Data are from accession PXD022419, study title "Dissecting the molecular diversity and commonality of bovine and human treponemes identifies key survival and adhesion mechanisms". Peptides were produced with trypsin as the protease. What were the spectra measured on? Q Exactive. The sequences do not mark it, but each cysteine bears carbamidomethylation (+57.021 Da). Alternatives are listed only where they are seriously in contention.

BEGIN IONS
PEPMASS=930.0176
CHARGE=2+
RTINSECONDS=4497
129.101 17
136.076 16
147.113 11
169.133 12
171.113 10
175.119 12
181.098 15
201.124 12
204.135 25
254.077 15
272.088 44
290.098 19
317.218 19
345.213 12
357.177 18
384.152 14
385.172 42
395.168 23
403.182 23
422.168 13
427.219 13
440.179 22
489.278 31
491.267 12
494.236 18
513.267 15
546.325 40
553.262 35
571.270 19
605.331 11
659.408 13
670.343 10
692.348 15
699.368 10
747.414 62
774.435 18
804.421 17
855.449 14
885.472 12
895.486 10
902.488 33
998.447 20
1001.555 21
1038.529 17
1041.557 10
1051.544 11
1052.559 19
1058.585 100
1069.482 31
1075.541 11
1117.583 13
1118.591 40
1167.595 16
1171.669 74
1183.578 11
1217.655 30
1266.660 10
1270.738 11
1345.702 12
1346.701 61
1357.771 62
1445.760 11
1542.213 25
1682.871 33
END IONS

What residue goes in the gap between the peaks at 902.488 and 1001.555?
A gap of 99.067 fits valine (V), residue mass 99.068.

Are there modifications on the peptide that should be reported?
No, none to report.

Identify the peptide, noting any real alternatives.
DSSLVSVLGVQDITQIGK
Certainty: fairly confident, 90%

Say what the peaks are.
129.101 is y1-H2O; 147.113 is y1; 171.113 is LG internal; 201.124 is SL internal; 204.135 is y2; 272.088 is b3-H2O; 290.098 is b3; 317.218 is y3; 357.177 is QDI internal; 385.172 is b4-H2O; 403.182 is b4; 546.325 is y5; 571.270 is b6-H2O; 659.408 is y6; 670.343 is b7-H2O; 774.435 is y7; 885.472 is y8-NH3; 902.488 is y8; 1001.555 is y9; 1041.557 is y10-NH3; 1058.585 is y10; 1171.669 is y11; 1183.578 is b12-NH3; 1270.738 is y12; 1357.771 is y13

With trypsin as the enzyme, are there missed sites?
Zero missed sites.